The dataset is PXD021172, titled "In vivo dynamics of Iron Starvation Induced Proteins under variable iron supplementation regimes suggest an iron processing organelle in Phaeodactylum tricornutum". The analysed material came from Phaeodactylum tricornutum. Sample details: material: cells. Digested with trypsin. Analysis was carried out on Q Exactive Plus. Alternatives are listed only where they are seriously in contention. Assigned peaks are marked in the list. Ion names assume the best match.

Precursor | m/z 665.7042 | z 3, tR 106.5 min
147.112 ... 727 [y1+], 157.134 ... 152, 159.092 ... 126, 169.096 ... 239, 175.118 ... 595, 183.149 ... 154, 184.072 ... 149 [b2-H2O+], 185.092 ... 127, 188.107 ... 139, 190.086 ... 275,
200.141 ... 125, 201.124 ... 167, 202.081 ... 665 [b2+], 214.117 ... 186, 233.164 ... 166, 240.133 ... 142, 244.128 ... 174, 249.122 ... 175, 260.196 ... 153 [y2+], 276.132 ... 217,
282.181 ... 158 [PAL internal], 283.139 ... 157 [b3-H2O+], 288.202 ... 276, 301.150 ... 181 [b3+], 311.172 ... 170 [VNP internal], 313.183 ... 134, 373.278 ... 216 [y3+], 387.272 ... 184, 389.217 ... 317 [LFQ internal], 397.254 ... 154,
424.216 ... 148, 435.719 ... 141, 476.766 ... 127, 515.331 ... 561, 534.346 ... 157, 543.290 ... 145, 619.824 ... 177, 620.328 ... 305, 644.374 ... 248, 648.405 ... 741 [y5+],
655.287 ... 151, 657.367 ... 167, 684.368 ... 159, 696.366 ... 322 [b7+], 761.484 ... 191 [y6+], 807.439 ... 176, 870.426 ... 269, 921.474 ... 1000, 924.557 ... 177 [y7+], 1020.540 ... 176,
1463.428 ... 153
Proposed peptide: SNVNPALVFEYLFQLIK [0.99]
Modifications: none; Theoretical neutral mass: 1994.0877 Da; Precursor mass error: +1.5 ppm; Intensity explained: 35%; Backbone bonds with an ion: 9 of 16; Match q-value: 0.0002